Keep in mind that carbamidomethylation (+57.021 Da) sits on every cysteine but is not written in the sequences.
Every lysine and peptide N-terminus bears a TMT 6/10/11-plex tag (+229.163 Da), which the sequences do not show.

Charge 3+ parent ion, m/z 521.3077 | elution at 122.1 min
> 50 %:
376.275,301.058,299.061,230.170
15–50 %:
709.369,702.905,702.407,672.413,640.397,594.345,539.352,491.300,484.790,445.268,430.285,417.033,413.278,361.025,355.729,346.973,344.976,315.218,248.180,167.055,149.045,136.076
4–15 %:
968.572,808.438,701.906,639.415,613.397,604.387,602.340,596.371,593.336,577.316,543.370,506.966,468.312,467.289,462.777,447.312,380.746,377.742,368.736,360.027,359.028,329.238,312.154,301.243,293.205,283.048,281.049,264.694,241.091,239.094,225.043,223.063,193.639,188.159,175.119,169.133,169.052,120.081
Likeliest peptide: RVATPVDW(diox)K
Estimated probability: 90%
Runners-up: none close
Calculated monoisotopic mass: 1560.9030 Da | Explained intensity: 30% | Bond coverage: 5 of 8 | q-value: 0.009 | Species: Homo sapiens | Precursor neutral mass: 1560.901 Da | Order not fixed by the main ion series: V2-P5
Interpreted peaks:
m/z 230.170: tag ion
m/z 376.275: y1
m/z 484.790: b7++
m/z 594.345: y2
m/z 709.369: y3
m/z 640.397: b4-NH3
m/z 539.352: b3-NH3
m/z 193.639: b1++
m/z 368.736: b5-H2O++
m/z 377.742: b5++
m/z 468.312: b2-NH3
m/z 968.572: b7
m/z 808.438: y4
m/z 312.154: int. PVD
m/z 639.415: b4-H2O
m/z 577.316: y2-NH3

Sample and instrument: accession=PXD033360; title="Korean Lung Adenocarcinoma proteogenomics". organism=Homo sapiens. Conditions of this sample: material: lung tissue; clinical group: never-smoker lung adenocarcinoma without EGFR or ALK alteration; extract: tryptic peptides, high-pH reversed-phase fraction, global proteome; fraction: 16. Proteins were proteolysed with trypsin. Instrument: Q Exactive, HCD.